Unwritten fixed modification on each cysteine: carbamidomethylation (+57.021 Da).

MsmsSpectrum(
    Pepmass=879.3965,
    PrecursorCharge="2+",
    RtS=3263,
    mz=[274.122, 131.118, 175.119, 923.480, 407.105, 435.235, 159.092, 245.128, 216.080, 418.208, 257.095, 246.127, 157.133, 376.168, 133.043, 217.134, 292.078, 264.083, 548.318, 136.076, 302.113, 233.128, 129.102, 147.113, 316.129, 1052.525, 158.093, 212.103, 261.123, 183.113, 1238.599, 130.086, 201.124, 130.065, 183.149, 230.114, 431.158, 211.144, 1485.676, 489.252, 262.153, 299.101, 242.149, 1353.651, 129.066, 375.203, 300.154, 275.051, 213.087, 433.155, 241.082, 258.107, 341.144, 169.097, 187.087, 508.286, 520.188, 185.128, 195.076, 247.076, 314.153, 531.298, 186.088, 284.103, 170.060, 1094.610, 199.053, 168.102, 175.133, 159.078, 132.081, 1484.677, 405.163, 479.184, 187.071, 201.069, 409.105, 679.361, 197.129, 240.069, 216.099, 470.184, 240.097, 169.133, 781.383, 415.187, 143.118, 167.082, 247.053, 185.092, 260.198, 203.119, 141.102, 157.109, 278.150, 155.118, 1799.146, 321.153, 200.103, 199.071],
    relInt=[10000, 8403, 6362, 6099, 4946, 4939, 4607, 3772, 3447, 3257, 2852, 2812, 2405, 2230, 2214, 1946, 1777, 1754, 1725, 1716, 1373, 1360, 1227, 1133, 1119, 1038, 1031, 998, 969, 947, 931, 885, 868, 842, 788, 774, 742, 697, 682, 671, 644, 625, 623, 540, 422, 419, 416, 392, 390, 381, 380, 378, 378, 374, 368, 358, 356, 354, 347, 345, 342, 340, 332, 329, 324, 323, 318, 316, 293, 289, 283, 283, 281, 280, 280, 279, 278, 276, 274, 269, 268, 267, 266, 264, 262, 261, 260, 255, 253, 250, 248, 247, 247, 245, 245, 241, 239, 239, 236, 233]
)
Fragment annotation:
133.04 → imm. C(cam)
136.08 → imm. Y
157.11 → y1-H2O
158.09 → y1-NH3
159.09 → imm. W
175.12 → y1
183.15 → int LP-CO
211.14 → int LP
217.13 → int PF-CO
233.13 → int PY-CO
245.13 → int PF
246.13 → a2
247.08 → int MD
261.12 → int PY
264.08 → int CM-CO
274.12 → b2
292.08 → int CM
302.11 → int DW
316.13 → int WE
321.15 → y2-NH3
376.17 → int PFM
405.16 → b3
407.11 → int CMD
418.21 → y3-NH3
431.16 → int DWE
433.16 → int MDW
435.24 → y3
489.25 → int PFML
520.19 → b4
531.30 → y4-NH3
548.32 → y4
679.36 → y5
923.48 → y7
1052.53 → y8
1238.60 → y9
1484.68 → y11
Proposed peptides: {"ICMDWEPFMLPYR": "99%"}
Mods: only the fixed ones | Cleavages seen: 9 of 12 | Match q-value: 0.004 | Cleavage: one end was not made by the enzyme

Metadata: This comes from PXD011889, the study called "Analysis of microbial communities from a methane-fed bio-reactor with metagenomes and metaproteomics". Sample conditions: organism: bioreactor microbial community (Methylocystis, Pseudoxanthomonas, Meiothermus); treatment: methane with selenate as electron acceptor. Enzymatic digestion was performed using trypsin. The instrument in this experiment was Q Exactive Plus; ions were fragmented by HCD.